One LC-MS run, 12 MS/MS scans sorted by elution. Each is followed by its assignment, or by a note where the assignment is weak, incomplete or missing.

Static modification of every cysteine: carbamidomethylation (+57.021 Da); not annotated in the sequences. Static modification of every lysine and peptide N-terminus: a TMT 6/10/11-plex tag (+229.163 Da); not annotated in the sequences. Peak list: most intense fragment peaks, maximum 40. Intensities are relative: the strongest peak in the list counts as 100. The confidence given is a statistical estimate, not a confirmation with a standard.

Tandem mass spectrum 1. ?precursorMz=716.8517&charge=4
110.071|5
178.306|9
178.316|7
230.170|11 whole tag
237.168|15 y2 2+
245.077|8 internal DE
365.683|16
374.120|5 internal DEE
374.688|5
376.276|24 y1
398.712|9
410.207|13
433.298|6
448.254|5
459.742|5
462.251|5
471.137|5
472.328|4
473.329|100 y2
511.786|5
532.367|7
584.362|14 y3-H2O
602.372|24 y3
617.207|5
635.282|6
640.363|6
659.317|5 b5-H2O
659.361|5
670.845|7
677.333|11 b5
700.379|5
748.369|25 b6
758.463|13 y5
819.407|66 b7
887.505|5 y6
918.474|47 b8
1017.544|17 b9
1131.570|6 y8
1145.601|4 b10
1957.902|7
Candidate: GESSSAAVVQDDEEVDEEGVEPK as its M+1 isotope (0.99)
Mods: only the fixed ones; Monoisotopic mass: 2862.3660 Da; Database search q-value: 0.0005

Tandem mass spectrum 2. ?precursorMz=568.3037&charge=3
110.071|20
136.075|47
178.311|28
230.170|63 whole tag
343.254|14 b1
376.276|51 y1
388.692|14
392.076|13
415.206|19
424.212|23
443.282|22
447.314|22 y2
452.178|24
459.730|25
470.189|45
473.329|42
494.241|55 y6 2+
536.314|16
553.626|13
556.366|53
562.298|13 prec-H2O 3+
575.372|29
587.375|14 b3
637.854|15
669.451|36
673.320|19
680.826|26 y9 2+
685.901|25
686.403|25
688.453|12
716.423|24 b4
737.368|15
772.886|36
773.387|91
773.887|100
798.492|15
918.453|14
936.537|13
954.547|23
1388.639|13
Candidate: LLMETCQEAK plus a sodium ion in place of a proton (+21.982 Da), site not determined (0.90)

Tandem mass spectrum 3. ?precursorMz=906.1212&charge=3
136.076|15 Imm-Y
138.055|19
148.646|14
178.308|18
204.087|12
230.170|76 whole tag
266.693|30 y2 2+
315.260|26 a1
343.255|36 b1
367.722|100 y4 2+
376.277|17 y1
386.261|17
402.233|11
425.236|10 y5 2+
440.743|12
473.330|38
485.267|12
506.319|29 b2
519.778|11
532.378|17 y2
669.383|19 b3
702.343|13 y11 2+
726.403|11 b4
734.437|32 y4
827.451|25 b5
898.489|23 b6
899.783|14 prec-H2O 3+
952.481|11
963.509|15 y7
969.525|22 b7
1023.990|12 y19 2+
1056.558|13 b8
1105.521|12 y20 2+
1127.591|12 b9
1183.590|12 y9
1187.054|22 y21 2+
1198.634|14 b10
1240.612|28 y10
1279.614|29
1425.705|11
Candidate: IYYGTAASAANYGGYGGN(+0.98)SDRK as its M+1 isotope (0.90)
Mods: deamidation on N18; Monoisotopic mass: 2714.3342 Da

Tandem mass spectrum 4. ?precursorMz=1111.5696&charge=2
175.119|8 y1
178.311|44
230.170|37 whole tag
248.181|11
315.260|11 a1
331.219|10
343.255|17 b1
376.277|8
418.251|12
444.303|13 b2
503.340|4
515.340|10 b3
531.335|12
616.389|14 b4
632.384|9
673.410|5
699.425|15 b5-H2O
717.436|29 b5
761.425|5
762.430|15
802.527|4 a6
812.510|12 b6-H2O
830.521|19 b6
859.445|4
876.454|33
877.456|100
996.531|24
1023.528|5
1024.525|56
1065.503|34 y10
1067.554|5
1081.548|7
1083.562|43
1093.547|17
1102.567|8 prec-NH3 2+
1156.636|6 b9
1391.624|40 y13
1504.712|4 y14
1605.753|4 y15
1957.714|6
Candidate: LTATTIPNDGASTMQSVER as its M+1 isotope (0.90)
Mods: only the fixed ones; Monoisotopic mass: 2220.1259 Da; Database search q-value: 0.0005

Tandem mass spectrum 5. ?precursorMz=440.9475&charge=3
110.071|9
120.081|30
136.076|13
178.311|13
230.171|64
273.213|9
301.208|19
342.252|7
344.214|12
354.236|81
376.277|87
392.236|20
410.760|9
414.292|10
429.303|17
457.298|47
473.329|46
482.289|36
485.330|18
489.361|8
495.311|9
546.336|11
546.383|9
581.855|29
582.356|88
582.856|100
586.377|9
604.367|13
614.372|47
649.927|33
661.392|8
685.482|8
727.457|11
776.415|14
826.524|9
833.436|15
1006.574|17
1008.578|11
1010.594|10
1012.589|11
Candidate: unassigned

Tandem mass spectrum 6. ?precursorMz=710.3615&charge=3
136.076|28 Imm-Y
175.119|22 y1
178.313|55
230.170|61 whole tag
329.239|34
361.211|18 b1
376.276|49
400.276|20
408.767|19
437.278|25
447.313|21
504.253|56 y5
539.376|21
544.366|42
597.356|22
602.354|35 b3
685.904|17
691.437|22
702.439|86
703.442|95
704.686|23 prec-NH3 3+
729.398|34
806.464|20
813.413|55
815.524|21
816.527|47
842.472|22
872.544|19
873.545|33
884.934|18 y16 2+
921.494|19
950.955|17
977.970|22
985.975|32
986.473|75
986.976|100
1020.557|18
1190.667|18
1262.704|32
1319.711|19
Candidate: MIQPQTYLNVADNSGAR and a sodium ion in place of a proton (+21.982 Da), position not fixed by the fragments (0.30)

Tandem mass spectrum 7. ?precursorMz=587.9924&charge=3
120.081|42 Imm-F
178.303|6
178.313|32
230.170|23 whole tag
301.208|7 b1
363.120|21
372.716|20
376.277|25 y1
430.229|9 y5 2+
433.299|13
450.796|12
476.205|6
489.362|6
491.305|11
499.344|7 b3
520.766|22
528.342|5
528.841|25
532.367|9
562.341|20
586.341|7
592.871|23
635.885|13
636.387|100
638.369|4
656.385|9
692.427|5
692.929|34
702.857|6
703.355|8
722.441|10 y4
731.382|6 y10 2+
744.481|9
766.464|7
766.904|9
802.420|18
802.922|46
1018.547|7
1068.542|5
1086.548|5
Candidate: AVVQFEDFQAK, carrying a sodium ion in place of a proton (+21.982 Da) at an undetermined site (0.50)

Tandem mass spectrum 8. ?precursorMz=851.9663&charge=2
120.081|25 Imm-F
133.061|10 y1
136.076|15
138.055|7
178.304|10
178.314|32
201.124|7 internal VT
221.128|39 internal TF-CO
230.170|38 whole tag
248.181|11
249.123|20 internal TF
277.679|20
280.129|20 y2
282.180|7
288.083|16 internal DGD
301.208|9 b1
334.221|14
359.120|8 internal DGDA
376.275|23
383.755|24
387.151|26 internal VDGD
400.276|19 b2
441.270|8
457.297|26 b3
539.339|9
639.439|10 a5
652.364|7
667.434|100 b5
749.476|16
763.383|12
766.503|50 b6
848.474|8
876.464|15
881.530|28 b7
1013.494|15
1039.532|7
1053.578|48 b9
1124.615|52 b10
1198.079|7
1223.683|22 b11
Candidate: AVGPIVDGDAVVTFN (0.99)
Mods: only the fixed ones; Monoisotopic mass: 1701.9140 Da; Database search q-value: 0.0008

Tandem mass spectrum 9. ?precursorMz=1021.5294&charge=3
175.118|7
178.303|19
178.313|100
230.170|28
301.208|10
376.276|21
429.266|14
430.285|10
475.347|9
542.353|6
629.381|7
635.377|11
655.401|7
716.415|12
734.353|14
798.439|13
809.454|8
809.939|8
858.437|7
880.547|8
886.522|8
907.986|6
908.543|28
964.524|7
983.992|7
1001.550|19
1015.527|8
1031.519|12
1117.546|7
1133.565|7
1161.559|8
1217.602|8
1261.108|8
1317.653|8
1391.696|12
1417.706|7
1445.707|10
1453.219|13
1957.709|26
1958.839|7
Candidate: unidentified

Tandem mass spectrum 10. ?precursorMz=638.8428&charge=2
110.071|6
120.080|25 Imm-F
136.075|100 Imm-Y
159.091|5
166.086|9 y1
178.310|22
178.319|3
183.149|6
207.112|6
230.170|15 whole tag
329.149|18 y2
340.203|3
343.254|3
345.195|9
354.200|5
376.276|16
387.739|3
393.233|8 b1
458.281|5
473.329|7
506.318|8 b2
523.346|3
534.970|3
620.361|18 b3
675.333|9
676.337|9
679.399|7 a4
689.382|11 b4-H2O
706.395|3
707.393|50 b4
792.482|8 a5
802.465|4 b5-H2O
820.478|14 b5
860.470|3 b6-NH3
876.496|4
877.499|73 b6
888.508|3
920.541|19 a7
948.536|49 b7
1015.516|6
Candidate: YLNSIGAYF (0.70) / YLNSLGAYF (0.25)
These differ only by I and L, which have the same mass.

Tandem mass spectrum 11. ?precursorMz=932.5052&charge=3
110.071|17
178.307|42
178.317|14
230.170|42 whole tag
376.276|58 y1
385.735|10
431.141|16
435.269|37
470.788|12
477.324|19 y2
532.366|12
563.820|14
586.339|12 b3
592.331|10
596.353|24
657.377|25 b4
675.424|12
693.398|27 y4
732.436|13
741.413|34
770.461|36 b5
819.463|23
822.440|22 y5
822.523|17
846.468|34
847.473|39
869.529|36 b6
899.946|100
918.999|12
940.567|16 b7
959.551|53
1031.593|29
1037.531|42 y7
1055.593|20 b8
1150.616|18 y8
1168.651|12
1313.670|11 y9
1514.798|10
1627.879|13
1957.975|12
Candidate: DLQALVADAGANLYISQESETK as its M+1 isotope (0.99)
Mods: only the fixed ones; Monoisotopic mass: 2793.4802 Da; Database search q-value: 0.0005

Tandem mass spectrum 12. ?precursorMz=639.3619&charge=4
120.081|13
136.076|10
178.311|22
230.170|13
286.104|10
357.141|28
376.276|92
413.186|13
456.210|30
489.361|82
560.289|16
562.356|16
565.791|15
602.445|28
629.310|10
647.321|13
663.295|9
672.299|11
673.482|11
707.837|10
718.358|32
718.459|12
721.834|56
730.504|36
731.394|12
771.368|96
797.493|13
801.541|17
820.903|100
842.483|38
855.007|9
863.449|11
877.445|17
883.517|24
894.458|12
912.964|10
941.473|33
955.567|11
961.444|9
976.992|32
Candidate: no peptide assigned

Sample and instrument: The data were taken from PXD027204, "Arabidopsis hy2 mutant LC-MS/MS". Species: Arabidopsis thaliana. The study asks how the phytochromobilin synthase gene HY2 takes part in the salt stress response of Arabidopsis. Seedlings of wild type (Col-4) and the hy2 mutant were treated with 200 mM NaCl or water (mock) for 5 h. Proteins were compared by TMT6-labelled quantitative proteomics with peptide pre-fractionation. Sample conditions: strain: Col-4; material: seedlings; genotype: wild type; medium: half-strength Murashige and Skoog, 1% sucrose, agar; fraction: 5. The digest was prepared with trypsin. Run on Orbitrap Fusion Lumos, fragmented with HCD.